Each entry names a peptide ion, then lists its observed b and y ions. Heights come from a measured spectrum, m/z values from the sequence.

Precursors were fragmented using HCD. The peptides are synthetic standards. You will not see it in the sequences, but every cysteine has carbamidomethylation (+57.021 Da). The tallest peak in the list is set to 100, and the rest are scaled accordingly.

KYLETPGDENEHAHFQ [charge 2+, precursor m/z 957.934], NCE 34
-----
Masse 147.08, Int. 22 = y1
Masse 292.17, Int. 40 = b2
Masse 405.25, Int. 32 = b3
Masse 431.20, Int. 66 = y3
Masse 502.24, Int. 20 = y4
Masse 534.29, Int. 15 = b4
Masse 635.34, Int. 36 = b5
Masse 639.30, Int. 39 = y5
Masse 640.77, Int. 28 = y11^2
Masse 691.29, Int. 17 = y12^2
Masse 811.37, Int. 27 = b14^2
Masse 1011.43, Int. 13 = y8
Masse 1183.48, Int. 20 = y10
Masse 1280.53, Int. 100 = y11
Masse 1381.58, Int. 16 = y12
-----

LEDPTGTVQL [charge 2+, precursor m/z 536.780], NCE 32
-----
Masse 132.10, Int. 35 = y1
Masse 243.13, Int. 100 = b2
Masse 260.16, Int. 12 = y2
Masse 358.16, Int. 8 = b3
Masse 359.23, Int. 2 = y3
Masse 556.26, Int. 5 = b5
Masse 613.28, Int. 4 = b6
Masse 714.33, Int. 27 = b7
Masse 813.40, Int. 9 = b8
Masse 941.46, Int. 8 = b9
-----

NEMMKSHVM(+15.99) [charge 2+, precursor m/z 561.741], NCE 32
-----
Masse 166.05, Int. 57 = y1
Masse 244.09, Int. 100 = b2
Masse 265.12, Int. 40 = y2
Masse 374.68, Int. 5 = y6^2
Masse 375.13, Int. 44 = b3
Masse 402.18, Int. 26 = y3
Masse 429.68, Int. 16 = b7^2
Masse 440.20, Int. 31 = y7^2
Masse 479.22, Int. 5 = b8^2
Masse 489.21, Int. 47 = y4
Masse 504.72, Int. 18 = y8^2
Masse 506.17, Int. 4 = b4
Masse 617.31, Int. 48 = y5
Masse 721.30, Int. 6 = b6
Masse 748.35, Int. 77 = y6
Masse 858.36, Int. 17 = b7
Masse 879.39, Int. 81 = y7
Masse 957.43, Int. 8 = b8
Masse 1008.43, Int. 4 = y8
-----

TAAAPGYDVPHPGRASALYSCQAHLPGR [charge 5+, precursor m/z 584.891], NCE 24
-----
Masse 173.09, Int. 87 = b2
Masse 175.12, Int. 1 = y1
Masse 244.13, Int. 100 = b3
Masse 290.17, Int. 3 = y5^2
Masse 315.17, Int. 42 = b4
Masse 325.69, Int. 2 = y6^2
Masse 329.19, Int. 10 = y3
Masse 389.72, Int. 1 = y7^2
Masse 412.22, Int. 1 = b5
Masse 442.28, Int. 4 = y4
Masse 469.73, Int. 1 = y8^2
Masse 513.25, Int. 2 = y9^2
Masse 578.30, Int. 2 = b18^3
Masse 579.34, Int. 5 = y5
Masse 614.31, Int. 22 = y17^3
Masse 650.37, Int. 3 = y6
Masse 651.32, Int. 1 = y11^2
Masse 660.00, Int. 6 = y18^3
Masse 692.35, Int. 61 = y19^3
Masse 725.37, Int. 16 = y20^3
Masse 731.37, Int. 1 = b15^2
Masse 747.33, Int. 2 = b8
Masse 763.72, Int. 14 = y21^3
Masse 818.07, Int. 9 = y22^3
Masse 837.08, Int. 15 = y23^3
Masse 869.43, Int. 12 = y24^3
Masse 920.97, Int. 2 = y17^2
Masse 1038.02, Int. 1 = y19^2
-----

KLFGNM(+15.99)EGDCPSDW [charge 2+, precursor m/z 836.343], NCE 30
-----
Masse 205.10, Int. 41 = y1
Masse 242.19, Int. 11 = b2
Masse 320.12, Int. 62 = y2
Masse 389.25, Int. 14 = b3
Masse 407.16, Int. 8 = y3
Masse 418.70, Int. 2 = b7^2
Masse 446.28, Int. 3 = b4
Masse 504.21, Int. 100 = y4
Masse 504.73, Int. 6 = b9^2
Masse 560.32, Int. 5 = b5
Masse 584.74, Int. 4 = b10^2
Masse 633.27, Int. 1 = b11^2
Masse 664.24, Int. 17 = y5
Masse 676.78, Int. 1 = b12^2
Masse 707.35, Int. 8 = b6
Masse 734.30, Int. 2 = b13^2
Masse 836.40, Int. 25 = b7
Masse 893.42, Int. 7 = b8
Masse 965.33, Int. 2 = y8
Masse 1008.45, Int. 38 = b9
Masse 1168.48, Int. 67 = b10
Masse 1226.41, Int. 3 = y10
Masse 1352.56, Int. 9 = b12
Masse 1467.59, Int. 16 = b13
-----

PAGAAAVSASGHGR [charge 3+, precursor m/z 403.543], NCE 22
-----
Masse 169.10, Int. 40 = b2
Masse 175.12, Int. 8 = y1
Masse 226.12, Int. 12 = b3
Masse 232.14, Int. 13 = y2
Masse 257.13, Int. 28 = y5^2
Masse 292.65, Int. 21 = y6^2
Masse 297.16, Int. 13 = b4
Masse 336.16, Int. 60 = y7^2
Masse 369.20, Int. 29 = y3
Masse 385.70, Int. 14 = y8^2
Masse 421.22, Int. 25 = y9^2
Masse 426.22, Int. 59 = y4
Masse 439.23, Int. 89 = b6
Masse 456.74, Int. 25 = y10^2
Masse 513.25, Int. 92 = y5
Masse 520.77, Int. 100 = y12^2
Masse 538.30, Int. 32 = b7
Masse 556.28, Int. 76 = y13^2
Masse 584.29, Int. 46 = y6
Masse 625.33, Int. 15 = b8
Masse 671.32, Int. 89 = y7
Masse 770.39, Int. 26 = y8
-----

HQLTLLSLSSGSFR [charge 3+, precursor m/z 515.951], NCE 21
-----
Masse 266.12, Int. 1 = b2
Masse 320.66, Int. 11 = y6^2
Masse 353.72, Int. 7 = b6^2
Masse 377.20, Int. 5 = y7^2
Masse 397.23, Int. 17 = b7^2
Masse 409.22, Int. 6 = y3
Masse 420.71, Int. 4 = y8^2
Masse 453.77, Int. 4 = b8^2
Masse 466.24, Int. 39 = y4
Masse 477.26, Int. 2 = y9^2
Masse 497.29, Int. 18 = b9^2
Masse 553.27, Int. 50 = y5
Masse 593.34, Int. 36 = b5
Masse 640.30, Int. 100 = y6
Masse 706.42, Int. 28 = b6
Masse 753.39, Int. 11 = y7
Masse 793.46, Int. 33 = b7
Masse 840.42, Int. 20 = y8
Masse 906.54, Int. 7 = b8
-----